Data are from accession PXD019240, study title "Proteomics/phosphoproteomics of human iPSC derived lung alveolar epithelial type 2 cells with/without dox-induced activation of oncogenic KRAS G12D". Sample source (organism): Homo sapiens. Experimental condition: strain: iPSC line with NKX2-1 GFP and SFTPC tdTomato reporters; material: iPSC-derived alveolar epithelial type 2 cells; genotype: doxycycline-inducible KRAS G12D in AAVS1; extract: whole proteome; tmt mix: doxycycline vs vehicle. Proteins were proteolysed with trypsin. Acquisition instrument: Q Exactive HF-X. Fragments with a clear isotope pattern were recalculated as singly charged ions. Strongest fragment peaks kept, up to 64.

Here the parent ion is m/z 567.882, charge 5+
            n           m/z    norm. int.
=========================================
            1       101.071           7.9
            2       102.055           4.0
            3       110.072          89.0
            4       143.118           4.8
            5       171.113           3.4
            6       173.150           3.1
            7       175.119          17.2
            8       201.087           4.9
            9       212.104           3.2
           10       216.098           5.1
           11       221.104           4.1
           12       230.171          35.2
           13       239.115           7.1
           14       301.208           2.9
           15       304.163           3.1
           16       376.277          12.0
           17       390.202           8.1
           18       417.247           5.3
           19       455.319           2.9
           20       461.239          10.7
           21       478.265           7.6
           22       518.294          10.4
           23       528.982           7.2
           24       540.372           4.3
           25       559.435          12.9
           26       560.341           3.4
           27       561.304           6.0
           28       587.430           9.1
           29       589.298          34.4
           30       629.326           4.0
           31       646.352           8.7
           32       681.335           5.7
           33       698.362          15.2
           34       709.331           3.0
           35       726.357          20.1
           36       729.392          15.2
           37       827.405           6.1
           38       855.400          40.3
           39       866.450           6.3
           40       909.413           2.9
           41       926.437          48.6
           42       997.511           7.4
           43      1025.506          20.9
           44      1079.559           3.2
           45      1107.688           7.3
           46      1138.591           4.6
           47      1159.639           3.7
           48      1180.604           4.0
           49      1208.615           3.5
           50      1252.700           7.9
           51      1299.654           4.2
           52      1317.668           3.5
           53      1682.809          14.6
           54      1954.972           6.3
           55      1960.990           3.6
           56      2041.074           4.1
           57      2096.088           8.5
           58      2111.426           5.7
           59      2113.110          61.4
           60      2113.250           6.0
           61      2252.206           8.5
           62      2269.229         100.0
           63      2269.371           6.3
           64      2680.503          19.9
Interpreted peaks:
101.071 → immonium Q
102.055 → immonium E
110.072 → immonium H
143.118 → internal AV-CO
171.113 → internal AV
175.119 → y1
201.087 → internal EA
216.098 → internal SQ
221.104 → internal TH-H2O
230.171 → cleaved tag
239.115 → internal TH
304.163 → y2
390.202 → b1
417.247 → y3
461.239 → b2
518.294 → y4
561.304 → a3
589.298 → b3
629.326 → y5-NH3
646.352 → y5
698.362 → a4
709.331 → b4-NH3
726.357 → b4
729.392 → y6-CH4SO
827.405 → a5
855.400 → b5
866.450 → y7-CH4SO
909.413 → b6-NH3
926.437 → b6
997.511 → a7
1025.506 → b7
1079.559 → y9-CH4SO
1138.591 → b8
1180.604 → y10-CH4SO
1317.668 → y11-CH4SO
Possible peptides:
#1 [TMT6plex]-C[Carbamidomethyl]AQHEAVLSQTHTNVHM[Oxidation]QTIER, 0.99
PTMs: a TMT 6/10/11-plex tag on the N-terminus, carbamidomethylation on C1 and oxidation on M17
Protein's organism: Homo sapiens
Stretches of unproven order: S9-M17